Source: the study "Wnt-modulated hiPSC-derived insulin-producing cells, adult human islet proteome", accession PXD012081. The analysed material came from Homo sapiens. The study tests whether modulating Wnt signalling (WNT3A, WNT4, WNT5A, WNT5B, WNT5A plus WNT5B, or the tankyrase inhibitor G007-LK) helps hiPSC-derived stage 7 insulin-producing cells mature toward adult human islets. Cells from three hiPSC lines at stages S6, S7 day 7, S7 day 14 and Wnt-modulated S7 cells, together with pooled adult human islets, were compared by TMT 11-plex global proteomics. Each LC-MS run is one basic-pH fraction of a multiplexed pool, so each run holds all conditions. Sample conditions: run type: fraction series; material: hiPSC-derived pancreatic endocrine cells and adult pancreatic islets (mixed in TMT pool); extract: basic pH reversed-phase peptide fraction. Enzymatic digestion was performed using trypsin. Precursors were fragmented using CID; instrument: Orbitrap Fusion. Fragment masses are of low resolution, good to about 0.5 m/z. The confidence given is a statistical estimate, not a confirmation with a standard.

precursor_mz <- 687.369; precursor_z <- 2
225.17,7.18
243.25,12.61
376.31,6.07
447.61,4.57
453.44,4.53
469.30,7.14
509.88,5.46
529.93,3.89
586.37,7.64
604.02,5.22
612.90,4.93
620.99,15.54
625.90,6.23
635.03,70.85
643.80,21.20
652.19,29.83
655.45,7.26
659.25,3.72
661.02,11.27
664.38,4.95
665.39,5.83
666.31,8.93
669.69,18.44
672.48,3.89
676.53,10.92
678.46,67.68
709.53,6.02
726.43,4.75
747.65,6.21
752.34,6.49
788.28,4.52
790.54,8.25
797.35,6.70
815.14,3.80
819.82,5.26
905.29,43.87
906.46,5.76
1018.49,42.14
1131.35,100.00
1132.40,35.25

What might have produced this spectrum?
[TMT6plex]-INEGFDLLHS
Est. probability: 99%
Alternatives: n/a

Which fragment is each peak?
  243.25 y2
  469.30 y4
  788.28 y7
  586.37 b3
  790.54 b5
  905.29 b6
  1018.49 b7
  635.03 b9^2+
  225.17 y2-H2O
  678.46 p-H2O^2+
  906.46 b6 isotope

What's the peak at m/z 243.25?
m/z 243.25, ion y2, the last 2 residues (HS), charge 1+.

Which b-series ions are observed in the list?
b3, b5, b6, b7 and b9.

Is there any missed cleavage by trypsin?
Count: 0.

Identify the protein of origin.
Alcohol dehydrogenase 1A (ADH1A, P07327), residues 356 to 365 (shared; other genes: 1).